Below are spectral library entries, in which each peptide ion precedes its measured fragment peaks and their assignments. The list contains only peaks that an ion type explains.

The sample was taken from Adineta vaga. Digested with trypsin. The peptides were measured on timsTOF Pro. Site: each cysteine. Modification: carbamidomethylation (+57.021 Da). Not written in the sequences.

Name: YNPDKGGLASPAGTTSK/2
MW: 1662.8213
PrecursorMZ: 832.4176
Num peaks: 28
335.191 6 y3+
341.184 14 internal PDK
398.205 6 internal PDKG
414.204 3 b8-H2O++
473.171 3 b4-NH3+
493.258 5 y5+
587.827 11 y13++
618.292 12 b5+
657.303 5 b6-H2O+
661.353 32 y7+
675.304 3 b6+
684.864 3 y15-H2O++
685.361 4 y15-NH3++
693.867 100 y15++
732.337 3 b7+
748.380 14 y8+
750.372 3 b16-H2O++
750.887 7 y16++
819.420 16 y9+
823.422 6 prec-H2O++
823.913 24 prec-NH3++
845.413 3 b8+
916.447 11 b9+
932.505 6 y10+
989.522 11 y11+
1003.491 6 b10+
1046.554 20 y12+
1386.722 4 y15+
Probability correct: 99%